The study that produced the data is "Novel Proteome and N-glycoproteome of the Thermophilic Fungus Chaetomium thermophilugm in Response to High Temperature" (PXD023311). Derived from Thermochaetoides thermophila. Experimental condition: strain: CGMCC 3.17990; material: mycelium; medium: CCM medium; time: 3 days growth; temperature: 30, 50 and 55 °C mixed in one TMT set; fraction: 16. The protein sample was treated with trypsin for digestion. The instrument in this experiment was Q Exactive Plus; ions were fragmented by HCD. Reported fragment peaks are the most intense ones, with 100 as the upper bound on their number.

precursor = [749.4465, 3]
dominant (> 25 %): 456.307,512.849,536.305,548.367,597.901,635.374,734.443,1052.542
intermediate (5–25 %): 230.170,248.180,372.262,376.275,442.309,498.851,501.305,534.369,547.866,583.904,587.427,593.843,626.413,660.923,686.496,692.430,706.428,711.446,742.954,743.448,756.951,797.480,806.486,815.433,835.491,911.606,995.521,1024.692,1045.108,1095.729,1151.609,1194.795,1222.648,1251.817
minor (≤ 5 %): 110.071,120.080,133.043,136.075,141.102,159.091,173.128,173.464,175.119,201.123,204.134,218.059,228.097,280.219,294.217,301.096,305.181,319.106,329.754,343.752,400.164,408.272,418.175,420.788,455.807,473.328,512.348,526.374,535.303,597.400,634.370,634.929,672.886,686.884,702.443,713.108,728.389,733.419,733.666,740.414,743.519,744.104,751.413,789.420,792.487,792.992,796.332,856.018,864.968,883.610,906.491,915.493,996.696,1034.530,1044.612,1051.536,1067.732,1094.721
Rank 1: [+229.1629]-K[+229.1629]VGPALAVGC[+57.0215]TVVC[+57.0215]K[+229.1629]
Assignment confidence: 99%
Modifications: a TMT 6/10/11-plex tag on the N-terminus, a TMT 6/10/11-plex tag on K1, carbamidomethylation on C10, carbamidomethylation on C14 and a TMT 6/10/11-plex tag on K15
Theoretical neutral mass: 2245.3259 Da
Intensity explained: 74%
Cleavages seen: 14 of 14
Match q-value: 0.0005
Observed mass: 2245.318 Da
Annotation: 548.367 b7++, 635.374 y3+, 512.849 b6++, 536.305 y2+, 1052.542 y7+, 597.901 b8++, 456.307 b5++, 734.443 y4+, 626.413 b9++, 835.491 y5+, 230.170 tag ion, 376.275 y1+, 1095.729 b7+, 756.951 b11++, 1151.609 y8+, 706.428 b10++, 995.521 y6+, 1024.692 b6+, 1222.648 y9+, 806.486 b12++, 797.480 b12-H2O++, 587.427 b1+, 911.606 b5+, 1194.795 b8+, 372.262 b3++, 686.496 b2+, 743.448 parent-H2O+++, 1251.817 b9+, 743.519 b3+, 856.018 b13++, 294.217 b1++, 343.752 b2++, 133.043 imm(C(cam)), 319.106 int. GC[+57.0215]T, 883.610 a5+, 201.123 int. TV, 301.096 int. GC[+57.0215]T-H2O, 173.128 int. TV-CO, 420.788 b4++, 996.696 a6+, 418.175 int. VGC[+57.0215]T, 1067.732 a7+, 1034.530 y7-H2O+, 218.059 int. GC[+57.0215]